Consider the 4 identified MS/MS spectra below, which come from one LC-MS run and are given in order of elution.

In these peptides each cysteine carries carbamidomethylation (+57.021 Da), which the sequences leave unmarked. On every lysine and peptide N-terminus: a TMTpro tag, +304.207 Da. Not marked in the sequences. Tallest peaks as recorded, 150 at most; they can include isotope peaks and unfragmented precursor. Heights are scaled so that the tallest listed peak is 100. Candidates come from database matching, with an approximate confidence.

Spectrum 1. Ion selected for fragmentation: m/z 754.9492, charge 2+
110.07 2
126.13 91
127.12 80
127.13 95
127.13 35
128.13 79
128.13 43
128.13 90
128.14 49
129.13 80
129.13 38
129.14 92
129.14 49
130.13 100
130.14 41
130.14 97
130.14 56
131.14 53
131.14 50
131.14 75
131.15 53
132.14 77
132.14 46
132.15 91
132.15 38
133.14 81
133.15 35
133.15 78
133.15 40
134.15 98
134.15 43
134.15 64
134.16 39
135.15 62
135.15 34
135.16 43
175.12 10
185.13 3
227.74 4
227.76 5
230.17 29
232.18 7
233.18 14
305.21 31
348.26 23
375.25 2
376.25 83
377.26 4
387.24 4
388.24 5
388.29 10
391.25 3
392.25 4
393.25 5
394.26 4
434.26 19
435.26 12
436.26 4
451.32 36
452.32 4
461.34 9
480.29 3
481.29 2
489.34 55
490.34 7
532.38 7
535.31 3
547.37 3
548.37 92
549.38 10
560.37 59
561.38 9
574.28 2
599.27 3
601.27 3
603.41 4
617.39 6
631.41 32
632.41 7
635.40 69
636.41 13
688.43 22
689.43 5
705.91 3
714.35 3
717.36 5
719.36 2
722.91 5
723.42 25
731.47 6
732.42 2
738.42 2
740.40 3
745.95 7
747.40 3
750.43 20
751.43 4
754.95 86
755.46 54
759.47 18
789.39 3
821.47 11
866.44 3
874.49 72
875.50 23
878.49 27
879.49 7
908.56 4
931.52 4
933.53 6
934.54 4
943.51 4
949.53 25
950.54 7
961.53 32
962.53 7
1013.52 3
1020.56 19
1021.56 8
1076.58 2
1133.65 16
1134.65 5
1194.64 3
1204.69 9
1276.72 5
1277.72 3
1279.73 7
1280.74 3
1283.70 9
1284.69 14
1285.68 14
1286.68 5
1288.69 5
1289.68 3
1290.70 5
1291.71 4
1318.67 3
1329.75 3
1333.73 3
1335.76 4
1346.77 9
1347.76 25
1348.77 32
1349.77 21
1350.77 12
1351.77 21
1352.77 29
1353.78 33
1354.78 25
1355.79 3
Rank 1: ALAAGADSPK, probability 0.99
Modifications: only the fixed ones | Matched intensity: 86% | Order not shown by the fragments: none
Labelled peaks: reporter ion at 130.13 | reporter ion at 134.15 | reporter ion at 130.14 | reporter ion at 127.13 | y2 at 548.37 | reporter ion at 129.14 | reporter ion at 132.15 | reporter ion at 126.13 | reporter ion at 128.13 | precursor²⁺ at 754.95 | b1 at 376.25 | reporter ion at 133.14 | reporter ion at 129.13 | reporter ion at 127.12 | reporter ion at 128.13 | reporter ion at 133.15 | reporter ion at 132.14 | reporter ion at 131.14 | b7 at 874.49 | y3 at 635.40 | reporter ion at 134.15 | reporter ion at 135.15 | b3 at 560.37 | reporter ion at 130.14 | b2 at 489.34 | precursor²⁺ isotope at 755.46 | reporter ion at 131.15 | reporter ion at 131.14 | reporter ion at 131.14 | reporter ion at 128.14 | reporter ion at 129.14 | reporter ion at 132.14 | reporter ion at 134.15 | reporter ion at 128.13 | reporter ion at 135.16 | reporter ion at 130.14 | reporter ion at 133.15 | reporter ion at 134.16 | reporter ion at 129.13 | reporter ion at 132.15 | y1 at 451.32 | reporter ion at 127.13 | reporter ion at 133.15 | reporter ion at 135.15 | b4 at 631.41 | b8 at 961.53 | intact tag at 305.21 | y6 at 878.49 | y7 at 949.53 | b7 isotope at 875.50 | a1 at 348.26 | b5 at 688.43 | y4 at 750.43 | y8 at 1020.56 | b6 at 759.47 | y9 at 1133.65 | y3 isotope at 636.41 | y5 at 821.47 | y2 isotope at 549.38 | b3 isotope at 561.38 | a2 at 461.34 | y8 isotope at 1021.56 | b4 isotope at 632.41 | y6 isotope at 879.49 | a3 at 532.38 | y7 isotope at 950.54 | b8 isotope at 962.53 | precursor-H2O²⁺ at 745.95 | b2 isotope at 490.34 | y3-H2O at 617.39 | a8 at 933.53 | a6 at 731.47 | b5 isotope at 689.43 | y9 isotope at 1134.65 | b1 isotope at 377.26 | y1 isotope at 452.32 | y4 isotope at 751.43 | a4 at 603.41 | a8 isotope at 934.54 | b8-H2O at 943.51 | y7-H2O at 931.52 | int LA at 185.13 | y4-H2O at 732.42

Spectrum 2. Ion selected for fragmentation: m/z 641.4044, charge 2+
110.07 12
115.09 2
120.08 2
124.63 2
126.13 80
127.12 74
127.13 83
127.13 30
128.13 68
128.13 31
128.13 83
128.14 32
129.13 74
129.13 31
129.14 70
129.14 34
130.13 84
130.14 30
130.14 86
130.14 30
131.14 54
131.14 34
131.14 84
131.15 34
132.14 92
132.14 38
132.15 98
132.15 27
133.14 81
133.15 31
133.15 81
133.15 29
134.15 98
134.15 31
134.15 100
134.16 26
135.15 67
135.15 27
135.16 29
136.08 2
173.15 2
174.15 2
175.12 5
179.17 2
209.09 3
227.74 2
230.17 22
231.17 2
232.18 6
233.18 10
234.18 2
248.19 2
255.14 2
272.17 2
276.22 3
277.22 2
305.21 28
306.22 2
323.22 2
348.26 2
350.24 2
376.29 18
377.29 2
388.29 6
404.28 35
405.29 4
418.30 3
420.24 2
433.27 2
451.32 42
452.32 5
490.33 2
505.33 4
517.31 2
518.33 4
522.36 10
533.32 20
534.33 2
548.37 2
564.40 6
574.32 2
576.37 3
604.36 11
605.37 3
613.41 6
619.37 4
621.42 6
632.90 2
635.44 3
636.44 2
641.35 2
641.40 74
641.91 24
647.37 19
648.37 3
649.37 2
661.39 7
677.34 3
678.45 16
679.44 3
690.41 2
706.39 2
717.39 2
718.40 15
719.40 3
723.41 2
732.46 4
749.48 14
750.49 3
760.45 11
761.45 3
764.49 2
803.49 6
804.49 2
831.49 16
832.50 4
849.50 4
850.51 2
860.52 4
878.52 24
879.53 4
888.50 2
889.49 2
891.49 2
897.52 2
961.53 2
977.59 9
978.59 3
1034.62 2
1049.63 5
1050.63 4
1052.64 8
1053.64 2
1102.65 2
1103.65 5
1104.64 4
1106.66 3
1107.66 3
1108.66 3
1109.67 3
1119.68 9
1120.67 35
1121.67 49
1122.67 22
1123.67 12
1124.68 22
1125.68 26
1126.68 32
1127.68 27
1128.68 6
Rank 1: VEAGGLK, probability 0.99
Modifications: only the fixed ones | Matched intensity: 83% | Order not shown by the fragments: none
Labelled peaks: reporter ion at 134.15 | reporter ion at 134.15 | reporter ion at 132.15 | reporter ion at 132.14 | reporter ion at 130.14 | reporter ion at 131.14 | reporter ion at 130.13 | reporter ion at 128.13 | reporter ion at 127.13 | reporter ion at 133.14 | reporter ion at 133.15 | reporter ion at 126.13 | reporter ion at 127.12 | reporter ion at 129.13 | precursor²⁺ at 641.40 | reporter ion at 129.14 | reporter ion at 128.13 | reporter ion at 135.15 | reporter ion at 131.14 | y1 at 451.32 | reporter ion at 132.14 | b1 at 404.28 | reporter ion at 131.14 | reporter ion at 131.15 | reporter ion at 129.14 | reporter ion at 128.14 | reporter ion at 134.15 | reporter ion at 128.13 | reporter ion at 133.15 | reporter ion at 129.13 | reporter ion at 130.14 | reporter ion at 130.14 | reporter ion at 127.13 | reporter ion at 135.16 | reporter ion at 133.15 | intact tag at 305.21 | reporter ion at 132.15 | reporter ion at 135.15 | reporter ion at 134.16 | precursor²⁺ isotope at 641.91 | y6 at 878.52 | b2 at 533.32 | a1 at 376.29 | y4 at 678.45 | b6 at 831.49 | b5 at 718.40 | y5 at 749.48 | b3 at 604.36 | b4 at 661.39 | y2 at 564.40 | y3 at 621.42 | a6 at 803.49 | y1 isotope at 452.32 | y6 isotope at 879.53 | y6-H2O at 860.52 | a2 at 505.33 | y5-NH3 at 732.46 | b1 isotope at 405.29 | b6 isotope at 832.50 | y4 isotope at 679.44 | b5 isotope at 719.40 | y5 isotope at 750.49 | a3 at 576.37 | b3 isotope at 605.37 | b2 isotope at 534.33 | precursor-NH3²⁺ at 632.90 | intact tag isotope at 306.22 | a5 at 690.41 | a1 isotope at 377.29 | a6 isotope at 804.49

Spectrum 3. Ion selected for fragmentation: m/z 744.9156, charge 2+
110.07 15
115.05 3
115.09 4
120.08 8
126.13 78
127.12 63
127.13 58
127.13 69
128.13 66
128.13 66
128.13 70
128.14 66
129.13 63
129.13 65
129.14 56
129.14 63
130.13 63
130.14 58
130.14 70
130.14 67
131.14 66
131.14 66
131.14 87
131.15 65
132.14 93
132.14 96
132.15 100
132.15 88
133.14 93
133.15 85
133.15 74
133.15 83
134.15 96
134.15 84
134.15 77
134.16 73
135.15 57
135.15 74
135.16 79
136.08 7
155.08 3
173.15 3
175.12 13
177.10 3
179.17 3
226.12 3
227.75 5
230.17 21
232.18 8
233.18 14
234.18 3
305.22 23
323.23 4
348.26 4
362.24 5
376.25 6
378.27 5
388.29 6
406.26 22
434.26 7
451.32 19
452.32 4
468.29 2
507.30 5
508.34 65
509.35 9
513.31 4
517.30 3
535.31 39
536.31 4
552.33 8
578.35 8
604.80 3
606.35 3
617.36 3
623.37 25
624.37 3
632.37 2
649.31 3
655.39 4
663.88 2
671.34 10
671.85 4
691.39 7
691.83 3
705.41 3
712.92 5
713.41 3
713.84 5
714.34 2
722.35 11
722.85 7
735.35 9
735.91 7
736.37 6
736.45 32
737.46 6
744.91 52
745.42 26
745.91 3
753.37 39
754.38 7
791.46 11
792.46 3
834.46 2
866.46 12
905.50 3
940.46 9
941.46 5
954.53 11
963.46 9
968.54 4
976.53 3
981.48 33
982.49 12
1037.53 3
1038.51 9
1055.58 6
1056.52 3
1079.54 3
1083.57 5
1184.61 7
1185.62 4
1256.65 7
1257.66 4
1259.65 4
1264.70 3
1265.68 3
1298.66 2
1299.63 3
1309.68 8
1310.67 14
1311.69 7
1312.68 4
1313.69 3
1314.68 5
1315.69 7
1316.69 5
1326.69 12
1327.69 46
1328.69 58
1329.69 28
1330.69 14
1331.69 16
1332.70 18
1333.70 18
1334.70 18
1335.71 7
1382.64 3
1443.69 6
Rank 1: ETAVEAAPALGR, probability 0.90
Modifications: only the fixed ones | Matched intensity: 74% | Order not shown by the fragments: P8-G11
Labelled peaks: reporter ion at 132.15 | reporter ion at 134.15 | reporter ion at 132.14 | reporter ion at 132.14 | reporter ion at 133.14 | reporter ion at 132.15 | reporter ion at 131.14 | reporter ion at 133.15 | reporter ion at 134.15 | reporter ion at 133.15 | reporter ion at 135.16 | reporter ion at 126.13 | reporter ion at 134.15 | reporter ion at 133.15 | reporter ion at 135.15 | reporter ion at 134.16 | reporter ion at 128.13 | reporter ion at 130.14 | reporter ion at 127.13 | reporter ion at 130.14 | reporter ion at 128.13 | reporter ion at 128.14 | reporter ion at 131.14 | reporter ion at 131.14 | reporter ion at 128.13 | reporter ion at 131.15 | reporter ion at 129.13 | reporter ion at 129.14 | reporter ion at 127.12 | reporter ion at 129.13 | reporter ion at 130.13 | reporter ion at 127.13 | reporter ion at 130.14 | reporter ion at 135.15 | reporter ion at 129.14 | b2 at 535.31 | intact tag at 305.22 | a1 at 406.26 | y1 at 175.12 | y9-NH3 at 866.46 | y10 at 954.53 | a3 at 578.35 | precursor-H2O²⁺ at 735.91 | b1 at 434.26 | y11 at 1055.58 | a2 at 507.30 | b2 isotope at 536.31 | y5 at 513.31 | y7 at 655.39 | b2-H2O at 517.30 | b7 at 976.53 | b4 at 705.41 | b3 at 606.35 | b6 at 905.50 | b5 at 834.46

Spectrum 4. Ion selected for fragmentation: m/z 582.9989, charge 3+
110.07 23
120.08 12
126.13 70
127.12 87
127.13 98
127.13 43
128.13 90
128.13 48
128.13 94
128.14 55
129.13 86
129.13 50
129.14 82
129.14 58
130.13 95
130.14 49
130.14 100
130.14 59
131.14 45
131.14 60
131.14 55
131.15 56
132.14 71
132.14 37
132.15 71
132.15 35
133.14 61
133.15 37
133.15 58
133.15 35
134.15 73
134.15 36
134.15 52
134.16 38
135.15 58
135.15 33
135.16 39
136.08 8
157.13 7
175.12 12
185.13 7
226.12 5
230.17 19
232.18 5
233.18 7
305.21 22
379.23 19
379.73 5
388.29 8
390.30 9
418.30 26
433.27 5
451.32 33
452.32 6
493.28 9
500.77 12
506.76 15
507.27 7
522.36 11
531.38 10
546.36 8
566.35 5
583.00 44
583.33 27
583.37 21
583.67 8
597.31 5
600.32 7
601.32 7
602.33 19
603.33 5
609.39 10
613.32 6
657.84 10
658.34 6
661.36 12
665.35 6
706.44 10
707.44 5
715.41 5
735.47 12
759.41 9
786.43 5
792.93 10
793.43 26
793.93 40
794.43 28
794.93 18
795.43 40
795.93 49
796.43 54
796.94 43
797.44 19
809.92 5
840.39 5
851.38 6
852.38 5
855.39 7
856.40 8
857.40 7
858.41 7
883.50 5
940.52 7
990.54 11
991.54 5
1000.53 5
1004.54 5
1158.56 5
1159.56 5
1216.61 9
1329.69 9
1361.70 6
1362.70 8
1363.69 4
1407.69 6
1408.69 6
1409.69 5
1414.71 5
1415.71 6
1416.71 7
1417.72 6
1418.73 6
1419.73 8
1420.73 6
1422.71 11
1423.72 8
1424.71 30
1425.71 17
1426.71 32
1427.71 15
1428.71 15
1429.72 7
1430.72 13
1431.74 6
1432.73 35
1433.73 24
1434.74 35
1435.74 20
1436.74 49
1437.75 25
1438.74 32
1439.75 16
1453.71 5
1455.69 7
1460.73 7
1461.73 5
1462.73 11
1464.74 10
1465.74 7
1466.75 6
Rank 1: LIDTEM(+15.99)TTAK, probability 0.90
Modifications: oxidation on M6 | Matched intensity: 65% | Order not shown by the fragments: D3-T4, E5-T8
Labelled peaks: reporter ion at 130.14 | reporter ion at 127.13 | reporter ion at 130.13 | reporter ion at 128.13 | reporter ion at 128.13 | reporter ion at 127.12 | reporter ion at 129.13 | reporter ion at 129.14 | reporter ion at 134.15 | reporter ion at 132.14 | reporter ion at 132.15 | reporter ion at 126.13 | reporter ion at 133.14 | reporter ion at 131.14 | reporter ion at 130.14 | reporter ion at 133.15 | reporter ion at 135.15 | reporter ion at 129.14 | reporter ion at 131.15 | reporter ion at 128.14 | reporter ion at 131.14 | reporter ion at 134.15 | reporter ion at 129.13 | reporter ion at 130.14 | reporter ion at 128.13 | reporter ion at 131.14 | precursor³⁺ at 583.00 | reporter ion at 127.13 | reporter ion at 135.16 | reporter ion at 134.16 | reporter ion at 133.15 | reporter ion at 132.14 | reporter ion at 134.15 | reporter ion at 133.15 | reporter ion at 132.15 | y1 at 451.32 | reporter ion at 135.15 | precursor³⁺ isotope at 583.33 | b1 at 418.30 | intact tag at 305.21 | y6²⁺ at 500.77 | y2 at 522.36 | y4-H2O at 706.44 | b2 at 531.38 | y9 at 1329.69 | a1 at 390.30 | y8 at 1216.61 | precursor³⁺ 2nd isotope at 583.67 | y1 isotope at 452.32 | y9²⁺ at 665.35 | y6 at 1000.53 | y4-H2O isotope at 707.44

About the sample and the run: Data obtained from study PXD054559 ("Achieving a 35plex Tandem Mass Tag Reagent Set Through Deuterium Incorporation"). The analysed material came from Homo sapiens. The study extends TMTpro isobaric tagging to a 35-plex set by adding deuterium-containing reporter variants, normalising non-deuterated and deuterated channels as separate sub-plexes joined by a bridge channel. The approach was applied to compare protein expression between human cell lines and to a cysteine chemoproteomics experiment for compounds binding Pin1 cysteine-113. Recorded for this sample: material: cells. Protease used: trypsin. Ions fragmented via HCD.